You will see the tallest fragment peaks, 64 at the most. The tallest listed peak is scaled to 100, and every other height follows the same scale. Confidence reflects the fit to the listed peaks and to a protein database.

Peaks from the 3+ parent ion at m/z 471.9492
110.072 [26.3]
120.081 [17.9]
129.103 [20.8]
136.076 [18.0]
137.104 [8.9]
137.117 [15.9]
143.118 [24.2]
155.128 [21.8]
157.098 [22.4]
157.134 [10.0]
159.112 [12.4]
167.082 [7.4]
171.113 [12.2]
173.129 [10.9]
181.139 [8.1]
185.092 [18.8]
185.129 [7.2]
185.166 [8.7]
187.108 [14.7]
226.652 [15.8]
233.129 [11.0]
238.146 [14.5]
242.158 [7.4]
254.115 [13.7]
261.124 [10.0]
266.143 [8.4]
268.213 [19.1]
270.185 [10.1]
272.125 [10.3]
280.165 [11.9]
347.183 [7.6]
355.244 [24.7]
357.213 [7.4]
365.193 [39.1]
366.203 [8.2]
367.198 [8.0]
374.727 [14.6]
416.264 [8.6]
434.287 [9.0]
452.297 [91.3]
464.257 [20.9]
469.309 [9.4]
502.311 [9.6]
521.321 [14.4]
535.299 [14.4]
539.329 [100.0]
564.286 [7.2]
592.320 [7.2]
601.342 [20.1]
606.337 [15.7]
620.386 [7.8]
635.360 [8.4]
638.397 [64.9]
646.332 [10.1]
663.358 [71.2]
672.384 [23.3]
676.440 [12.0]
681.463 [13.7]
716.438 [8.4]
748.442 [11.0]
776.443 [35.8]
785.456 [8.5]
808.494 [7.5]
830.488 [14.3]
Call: LNHVAAGLVSPSLK[Label:13C(6)15N(2)]
Estimated probability: 99%
Modifications: a heavy SILAC label on K14; Elemental formula: C57[13C]6H108N16[15N]2O18; Calculated monoisotopic mass: 1412.8231 Da; Precursor error: +1.9 ppm; Backbone bonds with an ion: 10 of 13; From protein: Serine/arginine-rich splicing factor 11 (SRSF11, Q05519); Position in protein: 198-211; Species: Homo sapiens; Neutral mass: 1412.826 Da
Fragment annotation: 110.07 (H immonium), 137.12 (y1-H2O), 143.12 (int. VA-CO), 155.13 (y1), 157.10 (int. SP-CO), 159.11 (int. VS-CO), 167.08 (int. SP-H2O), 171.11 (int. VA), 185.09 (int. SP), 187.11 (int. VS), 226.65 (y4++), 254.12 (int. SPS-H2O), 268.21 (y2), 272.13 (int. SPS), 347.18 (b3-H2O), 355.24 (y3), 357.21 (int. GLVS), 365.19 (b3), 434.29 (y4-H2O), 452.30 (y4), 521.32 (y5-H2O), 535.30 (b5), 539.33 (y5), 606.34 (b6), 620.39 (y6-H2O), 635.36 (a7), 638.40 (y6), 646.33 (b7-NH3), 663.36 (b7), 748.44 (a8), 776.44 (b8)

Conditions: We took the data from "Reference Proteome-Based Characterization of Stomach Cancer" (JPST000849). Organism of origin: Homo sapiens. Sample details: strain: SNU-1; material: cells; health: stomach cancer; fraction: fraction 7. The proteins underwent trypsin digestion. Tandem mass spectra were obtained on Q Exactive by means of HCD fragmentation.